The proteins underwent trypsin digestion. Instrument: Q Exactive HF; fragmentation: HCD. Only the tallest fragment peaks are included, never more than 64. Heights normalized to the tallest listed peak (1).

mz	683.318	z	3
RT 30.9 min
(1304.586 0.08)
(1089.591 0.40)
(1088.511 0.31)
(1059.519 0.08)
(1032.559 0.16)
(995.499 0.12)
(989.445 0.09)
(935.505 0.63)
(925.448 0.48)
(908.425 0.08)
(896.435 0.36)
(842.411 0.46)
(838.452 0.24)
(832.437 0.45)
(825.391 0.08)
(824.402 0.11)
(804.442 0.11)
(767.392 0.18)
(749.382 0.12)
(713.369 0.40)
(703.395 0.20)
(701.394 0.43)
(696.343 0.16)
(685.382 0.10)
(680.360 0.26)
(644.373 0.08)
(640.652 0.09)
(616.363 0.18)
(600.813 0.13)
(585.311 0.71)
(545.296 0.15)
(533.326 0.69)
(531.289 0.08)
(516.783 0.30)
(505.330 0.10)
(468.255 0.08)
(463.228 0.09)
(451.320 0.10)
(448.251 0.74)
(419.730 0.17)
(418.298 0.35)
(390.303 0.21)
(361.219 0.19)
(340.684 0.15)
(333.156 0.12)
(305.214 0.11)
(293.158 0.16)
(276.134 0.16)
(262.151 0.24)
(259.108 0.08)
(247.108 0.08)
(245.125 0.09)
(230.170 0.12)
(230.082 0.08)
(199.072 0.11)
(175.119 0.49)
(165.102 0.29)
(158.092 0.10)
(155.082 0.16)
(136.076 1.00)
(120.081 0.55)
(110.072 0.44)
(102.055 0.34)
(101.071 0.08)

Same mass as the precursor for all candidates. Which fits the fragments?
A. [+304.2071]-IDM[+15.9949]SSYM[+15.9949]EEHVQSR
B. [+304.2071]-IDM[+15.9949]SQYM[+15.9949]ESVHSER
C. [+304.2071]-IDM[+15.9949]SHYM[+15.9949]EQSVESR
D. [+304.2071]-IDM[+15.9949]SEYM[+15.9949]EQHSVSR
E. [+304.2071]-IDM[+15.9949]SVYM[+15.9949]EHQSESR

It's D: [+304.2071]-IDM[+15.9949]SEYM[+15.9949]EQHSVSR. Match counts for b and y ions: 6 for A, 5 for B, 6 for C, 14 for D and 6 for E.

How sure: confident
Interpreted peaks:
101.07  imm Q
102.06  imm E
110.07  imm H
136.08  imm Y
158.09  y1-17
175.12  y1
245.13  y2-17
262.15  y2
293.16  y5^2
305.21  tag ion
361.22  y3
390.30  a1
418.30  b1
448.25  y4
505.33  a2
533.33  b2
585.31  y5
616.36  b3-64
680.36  b3
696.34  y6-17
703.40  b4-64
713.37  y6
749.38  b4-18
767.39  b4
824.40  y7-18
825.39  y7-17
832.44  b5-64
842.41  y7
896.44  b5
925.45  y8-64
989.45  y8
995.50  b6-64
1088.51  y9-64
1304.59  y11-64